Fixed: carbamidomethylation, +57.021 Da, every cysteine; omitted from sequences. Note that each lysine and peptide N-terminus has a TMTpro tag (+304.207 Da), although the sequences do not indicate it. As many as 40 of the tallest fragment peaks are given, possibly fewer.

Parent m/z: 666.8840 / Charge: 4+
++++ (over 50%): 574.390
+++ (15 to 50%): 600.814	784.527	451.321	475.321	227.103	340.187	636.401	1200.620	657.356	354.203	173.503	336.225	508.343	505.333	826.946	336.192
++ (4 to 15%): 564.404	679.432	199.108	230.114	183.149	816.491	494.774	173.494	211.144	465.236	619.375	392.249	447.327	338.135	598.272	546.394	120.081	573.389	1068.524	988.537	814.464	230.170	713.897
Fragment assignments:
- internal PI-CO, 183.149
- internal EP-CO, 199.108
- internal PI, 211.144
- internal EP, 227.103
- internal PEI, 340.187
- a(2), 447.327
- y(1), 451.321
- b(2), 475.321
- y(6)++, 494.774
- a(3), 546.394
- y(2), 564.404
- b(3), 574.390
- y(8)++, 600.814
- y(9)++, 657.356
- y(3), 679.432
- y(10)++, 713.897
- b(5), 784.527
- y(4), 816.491
- y(12)++, 826.946
- y(6), 988.537
- y(8), 1200.620
Interpretation: GIVPIVEPEILPDGDHDLK
ID confidence: 0.99
Mods: only the fixed ones
Monoisotopic mass: 2663.5031 Da
Mass error: +1.4 ppm
Explained intensity: 67%
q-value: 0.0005
Observed mass: 2663.507 Da
Order not fixed by the main ion series: G1-I2, P4-I5, V6-E7, P8-E9, P12-D13, G14-D15

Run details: The biological material was derived from Mus musculus. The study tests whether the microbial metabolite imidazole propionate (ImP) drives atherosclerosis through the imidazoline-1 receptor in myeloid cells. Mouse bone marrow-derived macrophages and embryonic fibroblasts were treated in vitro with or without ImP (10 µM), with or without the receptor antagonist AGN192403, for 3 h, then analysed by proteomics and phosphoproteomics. Digested with trypsin. Instrument used: Orbitrap Fusion. Fragmentation used: HCD.